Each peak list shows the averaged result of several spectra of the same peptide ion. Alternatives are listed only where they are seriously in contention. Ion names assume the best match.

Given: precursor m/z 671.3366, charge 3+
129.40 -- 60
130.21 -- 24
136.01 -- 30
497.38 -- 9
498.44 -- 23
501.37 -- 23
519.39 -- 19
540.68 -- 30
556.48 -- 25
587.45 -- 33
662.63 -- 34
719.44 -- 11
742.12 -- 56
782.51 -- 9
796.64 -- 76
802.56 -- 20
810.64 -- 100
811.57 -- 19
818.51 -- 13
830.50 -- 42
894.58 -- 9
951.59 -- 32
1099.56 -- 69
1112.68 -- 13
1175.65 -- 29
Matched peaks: 810.64 b15++, 742.12 b14++, 830.50 b7, 587.45 y5, 951.59 y9, 540.68 b15+++, 1175.65 b11, 556.48 y10++, 498.44 b4, 802.56 a7, 894.58 y8
Candidate: RVEITC[Carbamidomethyl]AAC[Carbamidomethyl]GGHLGHVFK
Est. probability: 99%
Other possibilities: none found
Elemental formula: C86H138N28O24S2; Theoretical neutral mass: 2010.9880 Da

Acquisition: The sample comes from Zea mays. The data were collected using HCD fragmentation. The fragment scans are low resolution (about ±0.5 m/z).